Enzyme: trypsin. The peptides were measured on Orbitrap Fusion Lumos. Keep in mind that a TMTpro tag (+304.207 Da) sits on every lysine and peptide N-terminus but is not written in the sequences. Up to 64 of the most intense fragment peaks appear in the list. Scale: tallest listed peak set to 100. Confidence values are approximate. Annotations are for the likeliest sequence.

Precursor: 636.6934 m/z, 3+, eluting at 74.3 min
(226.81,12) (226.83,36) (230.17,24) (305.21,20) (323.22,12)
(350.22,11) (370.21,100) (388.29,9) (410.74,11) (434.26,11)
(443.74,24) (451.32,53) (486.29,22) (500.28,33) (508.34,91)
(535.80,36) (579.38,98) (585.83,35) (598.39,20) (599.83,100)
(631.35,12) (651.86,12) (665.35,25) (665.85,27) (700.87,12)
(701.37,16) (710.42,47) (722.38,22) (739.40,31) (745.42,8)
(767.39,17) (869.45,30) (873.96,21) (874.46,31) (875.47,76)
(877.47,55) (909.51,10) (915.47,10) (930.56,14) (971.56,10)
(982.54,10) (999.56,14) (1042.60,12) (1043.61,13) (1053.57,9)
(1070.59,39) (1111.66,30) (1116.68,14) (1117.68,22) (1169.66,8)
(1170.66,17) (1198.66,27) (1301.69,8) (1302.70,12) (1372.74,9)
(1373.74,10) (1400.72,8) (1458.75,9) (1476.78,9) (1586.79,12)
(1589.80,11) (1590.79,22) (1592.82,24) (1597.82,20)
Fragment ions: 370.21 b3 2+, 599.83 b7 2+, 579.38 y3, 508.34 y2, 451.32 y1, 710.42 y4, 1070.59 b6, 535.80 b6 2+, 500.28 b5 2+, 739.40 b3, 869.45 b4-NH3, 665.85 b8 2+ M+1, 1198.66 b7, 665.35 b8 2+, 443.74 b4 2+, 722.38 b3-NH3, 305.21 intact tag, 1170.66 a7, 701.37 b9 2+ M+1, 999.56 b5, 1043.61 a6 M+1, 1042.60 a6, 700.87 b9 2+, 909.51 y6, 1373.74 a9 M+1, 982.54 b5-NH3, 971.56 a5, 1372.74 a9, 1053.57 b6-NH3, 1400.72 b9, 1169.66 y8
Peptide call: RYDFLAQMAGK, confident, 99%
Elemental formula: C74[13C]14H140N18[15N]4O22S; Monoisotopic mass: 1907.0584 Da; Intensity explained: 60%; Cleavages seen: 8 of 10